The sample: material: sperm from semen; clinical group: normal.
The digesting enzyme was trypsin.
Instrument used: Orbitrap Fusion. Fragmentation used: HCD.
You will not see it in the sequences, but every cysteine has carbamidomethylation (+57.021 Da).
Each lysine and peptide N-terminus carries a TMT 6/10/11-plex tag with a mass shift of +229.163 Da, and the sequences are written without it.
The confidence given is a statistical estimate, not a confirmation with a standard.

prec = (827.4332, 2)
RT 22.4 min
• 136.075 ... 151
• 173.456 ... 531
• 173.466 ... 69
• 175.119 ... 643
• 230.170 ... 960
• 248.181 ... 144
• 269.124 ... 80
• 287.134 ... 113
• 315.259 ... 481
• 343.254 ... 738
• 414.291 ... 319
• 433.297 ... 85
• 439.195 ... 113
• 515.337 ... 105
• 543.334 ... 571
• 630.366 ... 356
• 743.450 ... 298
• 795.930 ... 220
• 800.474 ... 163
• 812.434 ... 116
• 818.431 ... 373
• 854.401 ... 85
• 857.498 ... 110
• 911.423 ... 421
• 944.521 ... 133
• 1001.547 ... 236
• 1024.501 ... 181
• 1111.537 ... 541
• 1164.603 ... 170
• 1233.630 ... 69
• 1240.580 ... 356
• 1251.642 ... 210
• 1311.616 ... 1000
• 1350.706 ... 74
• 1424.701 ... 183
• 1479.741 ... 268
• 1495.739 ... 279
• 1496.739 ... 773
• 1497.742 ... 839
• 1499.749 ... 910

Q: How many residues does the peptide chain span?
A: Its length is 14 residues.

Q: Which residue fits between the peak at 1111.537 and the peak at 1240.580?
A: For a gap of 129.043, the match is glutamate (E), with residue mass 129.043.

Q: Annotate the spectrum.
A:
- 175.119: y1
- 854.401: y8
- 911.423: y9
- 1024.501: y10
- 1111.537: y11
- 1240.580: y12
- 1311.616: y13
- 343.254: b1
- 414.291: b2
- 543.334: b3
- 630.366: b4
- 743.450: b5
- 800.474: b6
- 857.498: b7
- 944.521: b8
- 1001.547: b9
- 1164.603: b10
- 1251.642: b11
- 1350.706: b12
- 1479.741: b13
- 287.134: y2-17
- 1233.630: b11-18
- 315.259: a1
- 515.337: a3
- 818.431: precursor-18^2
- 136.075: imm Y
- 230.170: whole tag

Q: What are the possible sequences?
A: IAESLGGSGYSVER
Match confidence: 99%

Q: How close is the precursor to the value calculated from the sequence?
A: We calculate m/z 827.4359, so the error is -3.3 ppm.